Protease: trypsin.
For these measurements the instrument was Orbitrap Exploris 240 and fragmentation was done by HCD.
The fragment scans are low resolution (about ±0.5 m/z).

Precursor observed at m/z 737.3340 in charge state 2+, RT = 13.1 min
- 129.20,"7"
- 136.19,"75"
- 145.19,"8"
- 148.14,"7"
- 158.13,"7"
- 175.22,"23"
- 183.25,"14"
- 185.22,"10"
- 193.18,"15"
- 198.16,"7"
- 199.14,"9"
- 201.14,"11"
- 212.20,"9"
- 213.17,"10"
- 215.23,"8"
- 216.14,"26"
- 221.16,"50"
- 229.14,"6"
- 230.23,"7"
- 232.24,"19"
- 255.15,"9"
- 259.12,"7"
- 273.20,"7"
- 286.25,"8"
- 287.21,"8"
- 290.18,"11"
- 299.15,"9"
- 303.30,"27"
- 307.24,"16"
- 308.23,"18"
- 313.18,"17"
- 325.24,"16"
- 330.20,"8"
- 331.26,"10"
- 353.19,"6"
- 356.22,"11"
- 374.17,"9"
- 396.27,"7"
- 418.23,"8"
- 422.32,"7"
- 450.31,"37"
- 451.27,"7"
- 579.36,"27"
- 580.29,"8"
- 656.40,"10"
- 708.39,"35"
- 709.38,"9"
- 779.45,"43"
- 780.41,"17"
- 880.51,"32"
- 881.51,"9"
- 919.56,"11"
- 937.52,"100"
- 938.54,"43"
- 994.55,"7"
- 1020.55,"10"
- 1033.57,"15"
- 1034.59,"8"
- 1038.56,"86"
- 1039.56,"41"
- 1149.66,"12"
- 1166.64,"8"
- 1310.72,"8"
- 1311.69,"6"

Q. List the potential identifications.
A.
#1 YGSQTGTAEEFAGR: near certain, 99%

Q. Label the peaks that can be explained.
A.
937.52,y9
1038.56,y10
221.16,b2
938.54,y9 M+1
779.45,y7
1039.56,y10 M+1
450.31,y4
708.39,y6
880.51,y8
303.30,y3
579.36,y5
175.22,y1
232.24,y2
308.23,b3
780.41,y7 M+1
193.18,a2
1149.66,y11-NH3
290.18,b3-H2O
919.56,y9-H2O
1020.55,y10-H2O
881.51,y8 M+1
709.38,y6 M+1
286.25,y3-NH3
1310.72,y13
1166.64,y11
580.29,y5 M+1
418.23,b4-H2O
215.23,y2-NH3
158.13,y1-NH3
451.27,y4 M+1
1311.69,y13 M+1

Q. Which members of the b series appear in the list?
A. b2 and b3.